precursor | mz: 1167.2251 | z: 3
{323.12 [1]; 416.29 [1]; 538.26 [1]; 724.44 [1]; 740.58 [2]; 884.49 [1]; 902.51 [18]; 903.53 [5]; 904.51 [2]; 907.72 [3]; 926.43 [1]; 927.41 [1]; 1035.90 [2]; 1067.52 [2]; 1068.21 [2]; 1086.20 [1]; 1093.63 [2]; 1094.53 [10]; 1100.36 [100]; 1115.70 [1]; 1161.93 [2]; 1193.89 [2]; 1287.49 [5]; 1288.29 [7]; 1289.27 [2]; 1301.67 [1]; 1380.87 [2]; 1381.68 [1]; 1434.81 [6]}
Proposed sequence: MAPPQSQWPNYEEKPHVHTESN[Deamidated]HSSIAIQR (unlikely); MAPPQSQWPNYEEKPHVHTESNHSSIAIQR selected as M+1 (unlikely); MAPPQSQWPNYEEKPHVHTESNHSSIAIQ[Deamidated]R (unlikely)
Observed mass: 3498.653 Da
What each peak is (first sequence): 907.72 (y16++), 1287.49 (y22++), 1380.87 (y23++)

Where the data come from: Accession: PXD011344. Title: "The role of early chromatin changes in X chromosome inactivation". Origin (species): Mus musculus. Digestion enzyme: trypsin. Acquisition: HCD on Orbitrap Fusion. Low-resolution MS/MS; allow 0.5 m/z on fragment masses.